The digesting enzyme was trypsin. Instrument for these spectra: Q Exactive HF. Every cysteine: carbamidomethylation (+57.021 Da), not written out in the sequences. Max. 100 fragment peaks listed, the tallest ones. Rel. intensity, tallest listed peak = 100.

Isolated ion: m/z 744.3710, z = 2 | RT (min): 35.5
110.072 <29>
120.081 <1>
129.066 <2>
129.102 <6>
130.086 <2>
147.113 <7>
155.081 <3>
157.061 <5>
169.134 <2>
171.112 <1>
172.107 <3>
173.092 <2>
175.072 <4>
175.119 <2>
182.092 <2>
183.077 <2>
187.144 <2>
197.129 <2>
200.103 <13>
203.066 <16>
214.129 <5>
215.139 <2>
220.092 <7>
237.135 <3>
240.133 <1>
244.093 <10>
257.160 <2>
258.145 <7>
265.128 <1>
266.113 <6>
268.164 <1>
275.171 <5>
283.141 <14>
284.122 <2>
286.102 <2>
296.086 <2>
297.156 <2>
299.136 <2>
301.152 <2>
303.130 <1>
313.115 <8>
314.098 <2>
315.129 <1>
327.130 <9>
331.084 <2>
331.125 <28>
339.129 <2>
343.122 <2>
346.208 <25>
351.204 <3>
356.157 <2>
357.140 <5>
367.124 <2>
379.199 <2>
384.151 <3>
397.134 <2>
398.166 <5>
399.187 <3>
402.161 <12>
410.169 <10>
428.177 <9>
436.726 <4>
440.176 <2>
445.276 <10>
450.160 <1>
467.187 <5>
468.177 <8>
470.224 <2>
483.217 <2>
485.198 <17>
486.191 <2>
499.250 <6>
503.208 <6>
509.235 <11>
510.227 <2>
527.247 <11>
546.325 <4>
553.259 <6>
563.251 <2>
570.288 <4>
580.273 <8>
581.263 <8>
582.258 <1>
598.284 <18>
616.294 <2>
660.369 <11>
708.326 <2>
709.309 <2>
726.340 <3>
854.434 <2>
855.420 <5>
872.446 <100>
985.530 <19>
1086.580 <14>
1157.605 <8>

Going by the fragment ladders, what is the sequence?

The precursor sits at m/z 744.3710 with charge 2+, so the neutral mass is 1486.727 Da.

Beginning at water plus a proton (19.018), read the y ions from the C-terminus:
y1 147.113: +128.095 = K
y2 275.171: +128.058 = Q
y3 346.208: +71.037 = A
y4 445.276: +99.068 = V
y5 546.325: +101.049 = T
y6 660.369: +114.044 = N
y8 872.446: +212.077 = maybe D + P; order not shown
y9 985.530: +113.084 = L/I
y10 1086.580: +101.050 = T
y11 1157.605: +71.025 = A
From the final y ion to the whole peptide (MH+): 330.13 = an unassigned stretch

Series: b; read from: N-terminus; start: a proton (1.007):
b2 203.066: +202.059 = maybe A + M, or D + S; order not shown
b3 331.125: +128.059 = Q
b4 402.161: +71.036 = A
b5 503.208: +101.047 = T
b6 616.294: +113.086 = L/I

Combined: [gap 202.059]QATL[gap 212.077]NTVAQK. These steps give only the mass of each gap. I and L are not distinguished.

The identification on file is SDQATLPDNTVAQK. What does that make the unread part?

SD accounts for the 202.059 gap (calc. 202.059).
PD accounts for the 212.077 gap (calc. 212.080).
Peptide mass: 1486.726 Da (calculated).

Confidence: 99%
Explained peaks: {"y8": 872.446, "b3": 331.125, "y3": 346.208, "y9": 985.530, "b6-H2O": 598.284, "b5-H2O": 485.198, "b2": 203.066, "y10": 1086.580, "internal QAT-H2O": 283.141, "internal QA": 200.103, "b4": 402.161, "y6": 660.369, "internal PDNTV": 527.247, "y4": 445.276, "internal DQ": 244.093, "internal PDN": 327.130, "internal PDNT": 428.177, "y11": 1157.605, "b3-H2O": 313.115, "y2-NH3": 258.145, "y1": 147.113, "b5": 503.208, "y1-H2O": 129.102, "y2": 275.171, "y8-NH3": 855.420, "y8++": 436.726, "a2": 175.072, "y5": 546.325, "b4-H2O": 384.151, "internal QA-CO": 172.107, "internal AT-H2O": 155.081, "internal TL-H2O": 197.129, "y2-H2O": 257.160, "b6": 616.294, "internal AT": 173.092, "y1-NH3": 130.086, "y8-H2O": 854.434, "internal QAT": 301.152, "internal TL-CO": 187.144, "internal TL": 215.139, "b3-NH3": 314.098, "y7-H2O++": 379.199, "a3": 303.130, "internal VA": 171.112, "internal DQA": 315.129}